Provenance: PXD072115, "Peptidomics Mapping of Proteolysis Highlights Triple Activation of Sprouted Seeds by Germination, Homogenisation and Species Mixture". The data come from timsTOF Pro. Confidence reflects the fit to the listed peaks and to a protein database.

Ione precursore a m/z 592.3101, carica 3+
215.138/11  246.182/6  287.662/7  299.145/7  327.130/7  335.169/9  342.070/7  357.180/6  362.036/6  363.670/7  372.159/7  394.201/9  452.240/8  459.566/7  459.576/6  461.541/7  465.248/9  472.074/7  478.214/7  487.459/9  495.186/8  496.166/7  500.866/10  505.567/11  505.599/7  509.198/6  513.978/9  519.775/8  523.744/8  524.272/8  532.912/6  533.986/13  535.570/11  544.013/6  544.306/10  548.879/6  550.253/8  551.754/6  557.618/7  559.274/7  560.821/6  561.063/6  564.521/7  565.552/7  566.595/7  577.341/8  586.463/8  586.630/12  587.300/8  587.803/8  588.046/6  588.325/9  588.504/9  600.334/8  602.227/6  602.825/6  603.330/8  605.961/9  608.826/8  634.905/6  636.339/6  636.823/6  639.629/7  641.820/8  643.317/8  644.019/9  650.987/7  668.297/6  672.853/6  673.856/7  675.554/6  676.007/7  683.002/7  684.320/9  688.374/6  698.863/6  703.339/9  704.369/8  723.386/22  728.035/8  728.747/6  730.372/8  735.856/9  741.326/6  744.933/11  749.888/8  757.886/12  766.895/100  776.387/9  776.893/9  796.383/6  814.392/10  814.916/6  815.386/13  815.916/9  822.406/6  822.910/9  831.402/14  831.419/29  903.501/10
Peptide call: LESTEQGKGGSDVLGAVK, probable, 90%
PTMs: none | Calculated monoisotopic mass: 1773.9109 Da | Precursor mass error: -1.3 ppm | Backbone bonds with an ion: 7 of 17 | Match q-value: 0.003 | Source protein: Seed biotin-containing protein SBP65 (LOC101504303, A0A1S2XET4) | Protein positions: 560-577 | Taxon: Cicer arietinum | Precursor neutral mass: 1773.908 Da | Peptide ends: one end was not made by the enzyme | Order taken from the database: E5-Q6, G7-A16
Fragment assignments: 766.895: y16++ | 831.419: y17++ | 723.386: y15++ | 586.630: parent-NH3+++ | 757.886: y16-H2O++ | 215.138: a2 | 544.306: y12++ | 822.910: y17-NH3++ | 814.916: b17++ | 672.853: y14++ | 246.182: y2 | 822.406: y17-H2O++